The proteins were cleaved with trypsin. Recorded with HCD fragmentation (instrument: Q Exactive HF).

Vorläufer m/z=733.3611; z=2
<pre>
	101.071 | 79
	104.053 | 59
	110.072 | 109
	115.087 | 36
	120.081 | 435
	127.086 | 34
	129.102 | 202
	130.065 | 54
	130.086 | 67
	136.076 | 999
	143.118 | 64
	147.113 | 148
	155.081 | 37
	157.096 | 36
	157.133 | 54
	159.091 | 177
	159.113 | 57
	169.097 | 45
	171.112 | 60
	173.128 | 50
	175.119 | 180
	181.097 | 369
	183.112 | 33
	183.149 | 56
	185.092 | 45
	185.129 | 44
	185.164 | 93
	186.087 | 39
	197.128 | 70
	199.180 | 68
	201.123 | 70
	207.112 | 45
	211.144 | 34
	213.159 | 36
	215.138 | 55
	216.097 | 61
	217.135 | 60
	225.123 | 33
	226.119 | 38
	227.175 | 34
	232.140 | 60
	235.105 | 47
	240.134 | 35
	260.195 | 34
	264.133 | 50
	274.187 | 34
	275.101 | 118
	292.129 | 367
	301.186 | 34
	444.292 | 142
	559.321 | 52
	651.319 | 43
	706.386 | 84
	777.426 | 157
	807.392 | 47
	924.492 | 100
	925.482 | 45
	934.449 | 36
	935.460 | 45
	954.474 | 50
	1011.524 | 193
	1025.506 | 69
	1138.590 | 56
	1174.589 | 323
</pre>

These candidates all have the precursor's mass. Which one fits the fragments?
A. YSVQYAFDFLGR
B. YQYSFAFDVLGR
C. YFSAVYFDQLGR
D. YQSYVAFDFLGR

B
Per candidate, the matched b and y ions number 2 for A, 10 for B, 2 for C and 5 for D.

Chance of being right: 0.99
Fragment matches: imm Y = 136.076 | imm F = 120.081 | b2 = 292.129 | y10 = 1174.589 | y9 = 1011.524 | y1 = 175.119 | y7 = 777.426 | y4 = 444.292 | b2-NH3 = 275.101 | y8 = 924.492 | internal VL-CO = 185.164 | y6 = 706.386 | imm Q = 101.071 | internal LG-CO = 143.118 | y2 = 232.140 | internal LG = 171.112 | y5 = 559.321 | a2 = 264.133 | internal SF = 235.105 | internal SF-CO = 207.112 | internal VL = 213.159